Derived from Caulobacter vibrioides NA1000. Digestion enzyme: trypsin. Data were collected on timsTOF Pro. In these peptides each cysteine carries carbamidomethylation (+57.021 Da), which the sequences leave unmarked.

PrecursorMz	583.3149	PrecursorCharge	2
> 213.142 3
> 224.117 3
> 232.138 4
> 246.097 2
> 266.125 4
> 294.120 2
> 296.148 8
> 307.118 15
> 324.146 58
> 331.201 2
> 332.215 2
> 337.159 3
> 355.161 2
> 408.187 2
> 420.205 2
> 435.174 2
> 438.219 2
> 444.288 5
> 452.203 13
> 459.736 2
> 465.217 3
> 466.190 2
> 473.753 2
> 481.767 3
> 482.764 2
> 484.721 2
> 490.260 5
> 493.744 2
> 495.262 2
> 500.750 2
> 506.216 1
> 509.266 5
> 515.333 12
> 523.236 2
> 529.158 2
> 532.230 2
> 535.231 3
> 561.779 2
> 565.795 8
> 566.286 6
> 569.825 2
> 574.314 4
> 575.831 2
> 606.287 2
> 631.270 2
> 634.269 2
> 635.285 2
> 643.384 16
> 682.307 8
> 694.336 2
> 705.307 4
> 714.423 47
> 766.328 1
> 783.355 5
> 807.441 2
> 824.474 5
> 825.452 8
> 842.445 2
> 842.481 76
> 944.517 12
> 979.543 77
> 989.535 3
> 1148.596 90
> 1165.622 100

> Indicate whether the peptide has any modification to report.
No.

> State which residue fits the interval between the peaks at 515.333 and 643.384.
Here the gap is 128.051, a match for glutamine (Q) with its residue mass of 128.059.

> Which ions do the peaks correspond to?
  232.138 y2 +GR
  444.288 y4 +LV
  515.333 y5 +A
  643.384 y6 +Q
  714.423 y7 +A
  842.481 y8 +Q
  979.543 y9 +H
  324.146 b2 +WH
  452.203 b3 +Q
  523.236 b4 +A
  825.452 y8-NH3
  481.767 y9-NH3²⁺
  435.174 b3-NH3
  506.216 b4-NH3
  634.269 b5-NH3
  705.307 b6-NH3
  296.148 a2
  574.314 precursor-H2O²⁺
  1165.622 precursor
  266.125 int HQ
  337.159 int HQA
  465.217 int HQAQ

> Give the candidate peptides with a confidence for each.
WHQAQALVGR (very high)

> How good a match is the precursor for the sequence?
The deviation from the calculated m/z of 583.3149 is 0.0 ppm.

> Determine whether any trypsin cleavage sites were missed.
No site was missed.

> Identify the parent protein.
UDP-glucose 4-epimerase (CCNA_02466, A0A0H3CAI7), residues 318 to 327.

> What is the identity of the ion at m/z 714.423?
The m/z 714.423 peak is y7, meaning the last 7 residues (AQALVGR), charge 1+.